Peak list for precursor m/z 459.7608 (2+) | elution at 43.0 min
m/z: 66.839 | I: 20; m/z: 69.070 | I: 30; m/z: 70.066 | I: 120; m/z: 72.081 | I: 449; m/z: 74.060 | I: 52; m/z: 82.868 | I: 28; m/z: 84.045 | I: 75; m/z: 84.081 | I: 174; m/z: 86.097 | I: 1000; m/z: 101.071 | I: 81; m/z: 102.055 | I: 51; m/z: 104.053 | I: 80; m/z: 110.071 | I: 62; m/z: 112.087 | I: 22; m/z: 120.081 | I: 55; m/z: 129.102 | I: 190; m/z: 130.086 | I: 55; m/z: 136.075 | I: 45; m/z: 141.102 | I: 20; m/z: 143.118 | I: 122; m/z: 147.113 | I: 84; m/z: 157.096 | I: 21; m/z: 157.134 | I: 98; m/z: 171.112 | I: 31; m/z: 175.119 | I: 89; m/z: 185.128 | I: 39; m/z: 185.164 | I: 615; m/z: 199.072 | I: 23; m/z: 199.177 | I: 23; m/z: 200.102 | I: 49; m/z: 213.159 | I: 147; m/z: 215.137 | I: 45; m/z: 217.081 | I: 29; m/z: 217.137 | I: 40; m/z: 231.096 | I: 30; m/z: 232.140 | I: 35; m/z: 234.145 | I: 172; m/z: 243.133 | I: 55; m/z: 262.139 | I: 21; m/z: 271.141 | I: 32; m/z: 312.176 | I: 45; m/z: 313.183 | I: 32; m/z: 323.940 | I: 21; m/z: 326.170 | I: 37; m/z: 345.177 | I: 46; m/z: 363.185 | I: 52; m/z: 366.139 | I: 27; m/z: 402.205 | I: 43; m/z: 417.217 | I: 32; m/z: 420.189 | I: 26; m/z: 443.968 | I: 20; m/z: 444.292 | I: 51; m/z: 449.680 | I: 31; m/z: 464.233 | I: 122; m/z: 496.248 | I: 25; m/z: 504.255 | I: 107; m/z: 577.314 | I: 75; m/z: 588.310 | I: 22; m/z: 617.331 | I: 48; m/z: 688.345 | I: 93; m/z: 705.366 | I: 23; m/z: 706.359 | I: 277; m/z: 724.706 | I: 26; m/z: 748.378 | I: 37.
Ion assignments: 72.081 (immonium V); 74.060 (immonium T); 84.045 (immonium E-H2O); 84.081 (immonium K-NH3); 86.097 (immonium L/I); 102.055 (immonium E); 129.102 (y1-H2O); 130.086 (y1-NH3); 147.113 (y1); 185.164 (a2); 199.072 (ES-H2O internal); 213.159 (b2); 215.137 (IT internal); 217.081 (ES internal); 231.096 (TE internal); 234.145 (y2); 243.133 (IE internal); 345.177 (y3-H2O); 363.185 (y3); 464.233 (y4); 577.314 (y5); 688.345 (y6-H2O); 706.359 (y6)
Rank 1: VIEITESK
Conf.: 99%
Modifications: none | Chemical formula: C40H71N9O15 | Theoretical neutral mass: 917.5070 Da | Observed mass: 917.507 Da

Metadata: Sample source (organism): Bacillus atrophaeus ATCC 9372. Experimental condition: strain: ATCC 9372; material: spores; extract: SDS-PAGE single band, trypsin digest. Cleavage enzyme: trypsin. MS used: Q Exactive HF.